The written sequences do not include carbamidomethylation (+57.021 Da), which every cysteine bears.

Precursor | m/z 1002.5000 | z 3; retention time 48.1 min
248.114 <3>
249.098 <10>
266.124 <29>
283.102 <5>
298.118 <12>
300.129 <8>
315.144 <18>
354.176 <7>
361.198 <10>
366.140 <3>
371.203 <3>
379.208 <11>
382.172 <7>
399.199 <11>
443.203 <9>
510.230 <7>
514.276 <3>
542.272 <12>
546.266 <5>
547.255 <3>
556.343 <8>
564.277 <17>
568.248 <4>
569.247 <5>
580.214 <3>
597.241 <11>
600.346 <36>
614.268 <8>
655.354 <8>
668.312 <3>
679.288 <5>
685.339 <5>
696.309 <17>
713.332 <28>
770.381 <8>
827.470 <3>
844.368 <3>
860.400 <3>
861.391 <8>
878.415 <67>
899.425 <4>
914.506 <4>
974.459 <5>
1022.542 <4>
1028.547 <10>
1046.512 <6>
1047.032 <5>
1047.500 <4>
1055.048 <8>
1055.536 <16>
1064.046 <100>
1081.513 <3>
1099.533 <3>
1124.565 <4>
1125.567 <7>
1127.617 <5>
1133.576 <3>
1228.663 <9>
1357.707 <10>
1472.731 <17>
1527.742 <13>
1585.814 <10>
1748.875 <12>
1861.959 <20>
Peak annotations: 379.208 [internal HQL], 542.272 [internal HQLY], 600.346 [y5], 827.470 [y7], 861.391 [b7-H2O], 914.506 [y8], 1028.547 [y9], 1055.048 [y18-H2O++], 1055.536 [y18-NH3++], 1064.046 [y18++], 1127.617 [y10], 1228.663 [y11], 1357.707 [y12], 1472.731 [y13], 1585.814 [y14], 1748.875 [y15], 1861.959 [y16]
Peptide candidates:
1. (ac)-YSSELEKHQLYIDETVNSNIPTNLR, probability 0.99
Mods: acetylation on the N-terminus
Chemical formula: C131H205N35O46
Precursor mass error: +0.1 ppm

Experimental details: The material is from Homo sapiens. Sample details: material: serum antibodies; clinical group: pemphigus; extract: desmoglein affinity-purified (bound) fraction; method: LC-MS/MS, Q Exactive Plus. Fragmented by HCD.